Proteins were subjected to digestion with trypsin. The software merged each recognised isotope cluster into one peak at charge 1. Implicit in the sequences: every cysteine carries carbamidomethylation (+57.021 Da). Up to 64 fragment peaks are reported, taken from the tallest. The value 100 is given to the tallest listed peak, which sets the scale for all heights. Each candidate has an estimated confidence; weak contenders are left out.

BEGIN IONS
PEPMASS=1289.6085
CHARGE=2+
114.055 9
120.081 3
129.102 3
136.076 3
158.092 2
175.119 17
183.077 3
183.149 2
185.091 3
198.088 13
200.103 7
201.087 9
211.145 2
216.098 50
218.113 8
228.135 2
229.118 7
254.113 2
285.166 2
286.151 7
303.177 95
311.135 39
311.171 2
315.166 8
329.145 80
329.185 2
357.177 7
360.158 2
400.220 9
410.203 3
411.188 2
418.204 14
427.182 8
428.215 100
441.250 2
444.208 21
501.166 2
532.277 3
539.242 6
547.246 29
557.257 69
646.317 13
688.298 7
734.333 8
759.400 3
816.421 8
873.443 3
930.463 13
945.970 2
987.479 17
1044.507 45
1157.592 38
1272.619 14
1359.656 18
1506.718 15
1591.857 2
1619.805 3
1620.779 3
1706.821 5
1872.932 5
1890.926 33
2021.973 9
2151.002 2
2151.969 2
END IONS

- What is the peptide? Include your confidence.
  [Acetyl]-ASQVEMPSSLFSDLGGGGGLVEDQR (very high, 99%)

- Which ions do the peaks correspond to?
  b1+ = 114.055, immonium F = 120.081, y1-NH3+ = 158.092, y1+ = 175.119, b2-H2O+ = 183.077, internal-PS = 185.091, internal-SQ-H2O = 198.088, b2+ = 201.087, internal-SQ = 216.098, internal-QV = 228.135, internal-VE = 229.118, y2-H2O+ = 285.166, y2-NH3+ = 286.151, y2+ = 303.177, b3-H2O+ = 311.135, internal-SQV = 315.166, b3+ = 329.145, internal-QVE = 357.177, internal-VEM = 360.158, a4+ = 400.220, b4-H2O+ = 410.203, b4-NH3+ = 411.188, y3+ = 418.204, b4+ = 428.215, internal-SQVE = 444.208, internal-PSSLF = 532.277, b5-H2O+ = 539.242, y4+ = 547.246, b5+ = 557.257, y5+ = 646.317, b6+ = 688.298, y6+ = 759.400, y7+ = 816.421, y8+ = 873.443, y9+ = 930.463, y19++ = 945.970, y10+ = 987.479, y11+ = 1044.507, y12+ = 1157.592, y13+ = 1272.619, y14+ = 1359.656, y15+ = 1506.718, y16+ = 1619.805, y17+ = 1706.821, y19+ = 1890.926, y20+ = 2021.973, y21+ = 2151.002

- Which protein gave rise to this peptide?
  RNA-binding protein MEX3B (LOC118274064, A0A9R0DBQ4, Spodoptera frugiperda), residues 2 to 26; the same sequence is also encoded elsewhere (other genes: 1).

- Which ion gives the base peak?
  That peak, m/z 428.215, is b4+: the first 4 residues (ASQV), charge 1+.